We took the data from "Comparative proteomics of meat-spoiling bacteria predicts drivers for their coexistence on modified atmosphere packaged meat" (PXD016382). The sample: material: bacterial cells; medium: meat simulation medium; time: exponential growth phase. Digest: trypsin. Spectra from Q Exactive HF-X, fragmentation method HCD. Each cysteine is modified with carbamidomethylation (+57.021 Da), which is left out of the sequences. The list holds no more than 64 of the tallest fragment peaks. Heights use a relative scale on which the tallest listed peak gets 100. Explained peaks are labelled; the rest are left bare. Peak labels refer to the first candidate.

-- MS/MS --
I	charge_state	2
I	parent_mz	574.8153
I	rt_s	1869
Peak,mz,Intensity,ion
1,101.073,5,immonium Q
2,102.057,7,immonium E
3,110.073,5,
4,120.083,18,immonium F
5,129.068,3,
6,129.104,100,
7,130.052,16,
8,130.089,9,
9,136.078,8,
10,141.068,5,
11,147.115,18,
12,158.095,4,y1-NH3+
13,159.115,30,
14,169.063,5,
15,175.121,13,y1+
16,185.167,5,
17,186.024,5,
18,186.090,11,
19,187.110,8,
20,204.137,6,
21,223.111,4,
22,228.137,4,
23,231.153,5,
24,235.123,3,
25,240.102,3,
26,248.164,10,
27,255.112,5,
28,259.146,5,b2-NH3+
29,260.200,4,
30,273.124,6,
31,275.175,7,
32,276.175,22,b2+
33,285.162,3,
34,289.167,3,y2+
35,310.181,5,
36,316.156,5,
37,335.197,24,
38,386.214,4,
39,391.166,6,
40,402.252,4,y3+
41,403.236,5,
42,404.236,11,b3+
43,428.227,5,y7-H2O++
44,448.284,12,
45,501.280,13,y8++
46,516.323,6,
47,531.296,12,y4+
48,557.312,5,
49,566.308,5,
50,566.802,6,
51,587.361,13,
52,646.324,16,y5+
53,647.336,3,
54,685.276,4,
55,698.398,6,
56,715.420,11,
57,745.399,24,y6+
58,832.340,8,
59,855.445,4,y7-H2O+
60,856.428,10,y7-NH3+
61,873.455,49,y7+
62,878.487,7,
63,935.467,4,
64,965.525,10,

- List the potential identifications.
  FKQVDELNR (firm, 99%)

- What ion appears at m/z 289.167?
  At m/z 289.167: y2+, corresponding to the last 2 residues (NR), charge 1+.

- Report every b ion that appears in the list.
  b2 and b3.

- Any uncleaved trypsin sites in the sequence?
  1 (after K2).

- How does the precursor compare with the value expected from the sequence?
  Expected m/z 574.8066; deviation +15.2 ppm.